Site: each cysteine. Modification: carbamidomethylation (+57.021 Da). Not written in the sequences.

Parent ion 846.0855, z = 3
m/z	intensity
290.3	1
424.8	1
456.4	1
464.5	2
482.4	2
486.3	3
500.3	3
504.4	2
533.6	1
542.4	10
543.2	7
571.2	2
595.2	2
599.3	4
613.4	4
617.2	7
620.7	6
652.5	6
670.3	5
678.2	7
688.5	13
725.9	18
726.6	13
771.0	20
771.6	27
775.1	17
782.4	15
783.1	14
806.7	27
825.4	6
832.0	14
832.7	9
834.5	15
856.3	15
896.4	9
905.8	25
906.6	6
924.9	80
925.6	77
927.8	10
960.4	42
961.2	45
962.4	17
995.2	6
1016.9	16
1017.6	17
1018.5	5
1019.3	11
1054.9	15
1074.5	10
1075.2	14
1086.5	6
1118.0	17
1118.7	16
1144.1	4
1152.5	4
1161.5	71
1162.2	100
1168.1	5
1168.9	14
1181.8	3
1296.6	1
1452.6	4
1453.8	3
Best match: DVSSDLAGEVLFDNLIAEEKTDR
Probability: 99%
Molecular formula: C108H174N28O42 | Theoretical neutral mass: 2535.2340 Da | Intensity explained: 39% | From protein: DNA-directed RNA polymerase subunit beta' (rpoC2, B1XHW1) | Position in protein: 444-466 | Order taken from the database: D1-V2, S4-D5, D13-T21
Matched peaks:
290.3	1	y2
424.8	1	unknown
456.4	1	unknown
464.5	2	unknown
482.4	2	unknown
486.3	3	unknown
500.3	3	unknown
504.4	2	b5
533.6	1	unknown
542.4	10	unknown
543.2	7	unknown
571.2	2	unknown
595.2	2	unknown
599.3	4	b6-H2O
613.4	4	unknown
617.2	7	unknown
620.7	6	unknown
652.5	6	y11^2
670.3	5	b7-H2O
678.2	7	unknown
688.5	13	b7
725.9	18	y12^2
726.6	13	unknown
771.0	20	unknown
771.6	27	unknown
775.1	17	y21^3
782.4	15	y13^2
783.1	14	unknown
806.7	27	unknown
825.4	6	unknown
832.0	14	y14^2
832.7	9	unknown
834.5	15	unknown
856.3	15	b9-H2O
896.4	9	y15^2
905.8	25	unknown
906.6	6	unknown
924.9	80	y16^2
925.6	77	unknown
927.8	10	unknown
960.4	42	y17^2
961.2	45	unknown
962.4	17	unknown
995.2	6	unknown
1016.9	16	y18^2
1017.6	17	unknown
1018.5	5	unknown
1019.3	11	unknown
1054.9	15	unknown
1074.5	10	y9 or y19^2
1075.2	14	unknown
1086.5	6	b11
1118.0	17	y20^2
1118.7	16	unknown
1144.1	4	unknown
1152.5	4	y21-H2O^2
1161.5	71	y21^2
1162.2	100	unknown
1168.1	5	unknown
1168.9	14	unknown
1181.8	3	b22^2
1296.6	1	unknown
1452.6	4	unknown
1453.8	3	unknown

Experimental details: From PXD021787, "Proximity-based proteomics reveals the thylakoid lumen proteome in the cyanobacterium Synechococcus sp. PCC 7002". The study covers Synechococcus sp. and Picosynechococcus sp. PCC 7002. Experimental condition: strain: PCC 7002; material: cells; medium: A+ medium, 37 °C, continuous light; treatment: biotin-phenol 2.5 mM 30 min then H2O2 10 mM 1 min (APEX2 labelling); extract: streptavidin enrichment of biotinylated proteins, on-bead trypsin digest. Proteins were subjected to digestion with trypsin. Source instrument: Q Exactive HF-X. Expect fragment mass errors of up to 0.5 m/z.